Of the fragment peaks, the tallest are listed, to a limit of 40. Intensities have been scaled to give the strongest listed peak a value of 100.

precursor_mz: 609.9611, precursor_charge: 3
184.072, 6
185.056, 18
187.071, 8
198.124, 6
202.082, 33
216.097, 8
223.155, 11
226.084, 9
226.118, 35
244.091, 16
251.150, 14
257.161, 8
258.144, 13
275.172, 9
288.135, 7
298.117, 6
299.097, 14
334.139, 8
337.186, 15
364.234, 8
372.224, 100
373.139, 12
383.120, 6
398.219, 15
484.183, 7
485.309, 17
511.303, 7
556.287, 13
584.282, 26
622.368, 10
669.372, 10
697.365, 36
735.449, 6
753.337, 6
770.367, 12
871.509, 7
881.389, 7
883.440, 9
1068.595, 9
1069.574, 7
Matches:
- SNNEEWGEFLHIPQK	99%
Modifications: none | Calculated monoisotopic mass: 1826.8588 Da | Share of listed intensity explained: 72% | Backbone bonds with an ion: 7 of 14 | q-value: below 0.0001 | Species: Leishmania mexicana | Precursor neutral mass: 1826.861 Da | Order not shown by the fragments: S1-N2, N3-W6, G7-F9, Q14-K15
Fragment annotation: 275.172 is y2, 372.224 is y3, 485.309 is y4, 622.368 is y5, 735.449 is y6, 1068.595 is y9, 202.082 is b2, 257.161 is y2-H2O, 258.144 is y2-NH3, 184.072 is b2-H2O, 185.056 is b2-NH3, 298.117 is b3-H2O, 299.097 is b3-NH3, 288.135 is a3, 187.071 is GE internal, 198.124 is PQ-CO internal, 216.097 is NE-CO internal, 223.155 is LH-CO internal, 226.084 is NE-H2O internal, 226.118 is PQ internal, 244.091 is NE internal, 251.150 is LH internal, 334.139 is GEF internal, 364.234 is LHI internal, 373.139 is NEE internal, 398.219 is FLH internal, 511.303 is FLHI internal

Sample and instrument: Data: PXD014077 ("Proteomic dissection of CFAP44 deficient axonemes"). Sample species: Leishmania mexicana MHOM/GT/2001/U1103. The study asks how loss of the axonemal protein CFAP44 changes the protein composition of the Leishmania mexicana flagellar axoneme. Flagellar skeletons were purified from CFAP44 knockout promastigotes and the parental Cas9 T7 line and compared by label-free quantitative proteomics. The sample: strain: MHOM/GT/2001/U1103 Cas9 T7; material: flagellar skeletons (axonemes) of promastigotes; genotype: parental (Cas9 T7); extract: detergent- and salt-insoluble flagellar skeleton fraction. Enzyme: trypsin. Run on Q Exactive, fragmented with HCD.